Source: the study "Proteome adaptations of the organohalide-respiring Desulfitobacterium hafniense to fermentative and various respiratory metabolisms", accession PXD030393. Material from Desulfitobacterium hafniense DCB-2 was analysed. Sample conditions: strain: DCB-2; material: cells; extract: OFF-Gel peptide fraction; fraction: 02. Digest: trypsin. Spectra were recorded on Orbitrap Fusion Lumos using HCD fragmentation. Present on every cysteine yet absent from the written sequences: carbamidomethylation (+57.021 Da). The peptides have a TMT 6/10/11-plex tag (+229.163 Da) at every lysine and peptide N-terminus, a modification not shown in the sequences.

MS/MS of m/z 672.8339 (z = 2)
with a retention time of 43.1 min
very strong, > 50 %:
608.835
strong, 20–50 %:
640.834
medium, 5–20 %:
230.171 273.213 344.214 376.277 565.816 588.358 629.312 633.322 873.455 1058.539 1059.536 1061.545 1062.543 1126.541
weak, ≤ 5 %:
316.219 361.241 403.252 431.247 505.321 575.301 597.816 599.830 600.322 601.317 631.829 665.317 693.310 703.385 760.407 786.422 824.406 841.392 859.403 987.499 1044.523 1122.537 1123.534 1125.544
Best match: NSM(ox)DM(ox)EK
Est. probability: 90%
Precursor error: +4.9 ppm | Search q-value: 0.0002 | Protein's organism: Desulfitobacterium hafniense | Precursor neutral mass: 1343.653 Da | Stretches of unproven order: M3-D4
Assigned peaks: 230.171 [whole tag]; 316.219 [a1]; 344.214 [b1]; 376.277 [y1]; 403.252 [a2]; 431.247 [b2]; 505.321 [y2]; 588.358 [y3-CH4SO]; 629.312 [b4-CH4SO]; 640.834 [prec-CH4SO++]; 665.317 [a4]; 693.310 [b4]; 703.385 [y4-CH4SO]